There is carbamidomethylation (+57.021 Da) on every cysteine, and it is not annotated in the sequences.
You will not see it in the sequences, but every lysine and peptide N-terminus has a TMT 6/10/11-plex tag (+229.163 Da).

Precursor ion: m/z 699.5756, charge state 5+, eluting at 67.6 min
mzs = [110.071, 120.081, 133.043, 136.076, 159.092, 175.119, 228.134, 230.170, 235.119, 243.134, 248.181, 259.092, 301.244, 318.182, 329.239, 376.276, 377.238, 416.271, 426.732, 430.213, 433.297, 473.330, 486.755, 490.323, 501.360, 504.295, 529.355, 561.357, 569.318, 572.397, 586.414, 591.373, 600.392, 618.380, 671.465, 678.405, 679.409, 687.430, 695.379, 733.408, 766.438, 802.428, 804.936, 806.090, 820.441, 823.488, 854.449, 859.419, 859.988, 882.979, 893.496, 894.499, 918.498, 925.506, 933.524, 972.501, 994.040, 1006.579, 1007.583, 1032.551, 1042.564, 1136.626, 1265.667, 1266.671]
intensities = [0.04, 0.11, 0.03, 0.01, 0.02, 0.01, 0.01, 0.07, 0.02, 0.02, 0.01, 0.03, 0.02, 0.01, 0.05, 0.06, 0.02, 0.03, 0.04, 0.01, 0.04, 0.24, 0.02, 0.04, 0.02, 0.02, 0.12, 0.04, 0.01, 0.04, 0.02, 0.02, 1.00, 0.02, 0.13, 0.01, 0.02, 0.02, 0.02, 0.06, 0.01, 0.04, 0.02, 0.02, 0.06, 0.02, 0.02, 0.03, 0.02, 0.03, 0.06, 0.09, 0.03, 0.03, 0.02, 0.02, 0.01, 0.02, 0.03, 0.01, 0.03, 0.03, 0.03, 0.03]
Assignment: FIQDSIFGLCPHMTEDNKDLIQGK (99%)
PTMs: only the fixed ones
Chemical formula: C147[13C]12H252N35[15N]3O45S2
Calculated monoisotopic mass: 3492.8354 Da
Precursor error: +1.8 ppm
Matched intensity: 26%
Bonds covered: 14 of 23
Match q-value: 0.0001
Protein match: Protein disulfide-isomerase A3 (Pdia3, P27773)
Species: Mus musculus
Measured neutral mass: 3492.842 Da
Fragment matches: 110.071 Imm-H | 120.081 Imm-F | 133.043 Imm-C(cam) | 230.170 whole tag | 318.182 internal-IFG | 376.276 y1 | 377.238 b1 | 416.271 y2-NH3 | 433.297 y2 | 490.323 b2 | 561.357 y3 | 618.380 b3 | 687.430 y8 2+ | 695.379 y14 3+ | 733.408 b4 | 802.428 b5-H2O | 820.441 b5 | 854.449 y18 3+ | 859.988 y11 2+ | 925.506 y12 2+ | 933.524 b6 | 994.040 y13 2+ | 1042.564 y14 2+

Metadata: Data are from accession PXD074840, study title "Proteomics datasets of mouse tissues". Derived from Mus musculus. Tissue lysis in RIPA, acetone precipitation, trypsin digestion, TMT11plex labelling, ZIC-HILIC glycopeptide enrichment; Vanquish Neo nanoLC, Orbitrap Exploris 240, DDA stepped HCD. Conditions of this sample: strain: C57BL/6N; sex: male and female mixed in TMT set. Digestion enzyme: trypsin. Instrument: Orbitrap Exploris 240; fragmentation: HCD.